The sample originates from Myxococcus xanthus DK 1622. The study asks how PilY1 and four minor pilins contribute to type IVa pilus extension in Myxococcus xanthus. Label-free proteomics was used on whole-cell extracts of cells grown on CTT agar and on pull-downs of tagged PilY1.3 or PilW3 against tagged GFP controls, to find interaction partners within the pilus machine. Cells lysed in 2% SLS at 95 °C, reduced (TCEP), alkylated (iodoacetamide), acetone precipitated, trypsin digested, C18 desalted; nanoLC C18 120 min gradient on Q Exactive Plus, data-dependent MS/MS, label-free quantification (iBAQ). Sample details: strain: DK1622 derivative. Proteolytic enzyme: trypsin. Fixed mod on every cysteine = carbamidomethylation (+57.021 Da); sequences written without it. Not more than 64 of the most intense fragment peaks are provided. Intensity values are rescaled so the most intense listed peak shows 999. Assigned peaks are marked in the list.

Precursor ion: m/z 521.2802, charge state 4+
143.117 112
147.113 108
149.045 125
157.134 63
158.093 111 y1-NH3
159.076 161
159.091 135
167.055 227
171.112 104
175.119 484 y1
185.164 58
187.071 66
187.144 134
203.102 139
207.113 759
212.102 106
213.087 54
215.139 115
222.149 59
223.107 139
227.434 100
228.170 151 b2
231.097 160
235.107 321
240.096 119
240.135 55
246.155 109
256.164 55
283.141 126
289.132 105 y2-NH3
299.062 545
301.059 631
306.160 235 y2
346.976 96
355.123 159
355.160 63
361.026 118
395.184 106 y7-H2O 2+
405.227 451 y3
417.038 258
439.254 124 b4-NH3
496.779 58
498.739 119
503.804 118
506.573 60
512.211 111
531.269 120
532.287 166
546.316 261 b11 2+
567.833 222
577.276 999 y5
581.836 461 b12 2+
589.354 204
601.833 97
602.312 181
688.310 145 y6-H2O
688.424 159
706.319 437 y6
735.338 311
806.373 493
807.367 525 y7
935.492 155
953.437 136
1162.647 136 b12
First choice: VKVEVVHSGVGAITEGDVMR, 90%
Mods: none; Elemental formula: C89H152N26O29S; Monoisotopic mass: 2081.0939 Da; Mass error: -1.1 ppm; Explained intensity: 36%; Protein match: Translation initiation factor IF-2 (infB, Q1DAM6); Organism: Myxococcus xanthus; Observed mass: 2081.092 Da; Residues whose order the peaks leave open: V1-K2, V3-G11, G16-D17